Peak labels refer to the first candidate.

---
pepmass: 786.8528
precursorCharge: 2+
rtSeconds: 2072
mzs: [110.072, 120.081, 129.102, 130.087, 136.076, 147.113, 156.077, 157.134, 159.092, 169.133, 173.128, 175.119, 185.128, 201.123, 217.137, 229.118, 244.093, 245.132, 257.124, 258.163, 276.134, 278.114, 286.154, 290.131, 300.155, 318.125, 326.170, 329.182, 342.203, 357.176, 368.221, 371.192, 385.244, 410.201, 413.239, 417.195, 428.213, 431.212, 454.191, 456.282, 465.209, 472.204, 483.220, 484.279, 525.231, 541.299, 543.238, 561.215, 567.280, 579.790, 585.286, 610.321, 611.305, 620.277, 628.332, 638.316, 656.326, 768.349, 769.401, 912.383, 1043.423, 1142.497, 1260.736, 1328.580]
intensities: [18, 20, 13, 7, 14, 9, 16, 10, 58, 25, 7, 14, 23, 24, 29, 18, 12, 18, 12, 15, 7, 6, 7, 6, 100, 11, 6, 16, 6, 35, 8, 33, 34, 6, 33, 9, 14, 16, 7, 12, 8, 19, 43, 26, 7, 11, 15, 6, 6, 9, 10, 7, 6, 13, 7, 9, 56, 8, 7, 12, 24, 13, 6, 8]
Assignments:
y1 +H: 156.077
y2 +T: 257.124
y4 +PE: 483.220
y5 +H: 620.277
y7 +YE: 912.383
y8 +M: 1043.423
y9 +V: 1142.497
y10 +W: 1328.580
b2 +IM: 245.132
b3 +W: 431.212
y4-H2O: 465.209
a2: 217.137
internal-MWV: 417.195
internal-MYEH: 561.215
imm(H): 110.072
imm(Y): 136.076
imm(W): 159.092
Call: IMWVMYEHPETH
Conf.: 0.99
Mods: none | Elemental formula: C72H101N17O19S2 | Calculated mass: 1571.6901 Da | Precursor mass error: +0.6 ppm | Explained intensity: 30% | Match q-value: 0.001 | Neutral mass: 1571.691 Da | Order not shown by the fragments: I1-M2, Y6-E7, P9-E10

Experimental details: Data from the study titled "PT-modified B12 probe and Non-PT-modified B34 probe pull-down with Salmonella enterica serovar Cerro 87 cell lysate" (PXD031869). Sample origin: Salmonella enterica subsp. enterica serovar Cerro. Streptavidin bead pull-down with biotinylated DNA probes, SDS-PAGE, in-gel trypsin digestion, Strata X desalting, nano-LC C18 (44 min gradient), Q Exactive HCD MS/MS, Mascot search. The sample: strain: Cerro 87; material: cell lysate pull-down; medium: LB; treatment: PT-modified DNA probe B12 pull-down. Cleavage enzyme: trypsin. Measured on Q Exactive.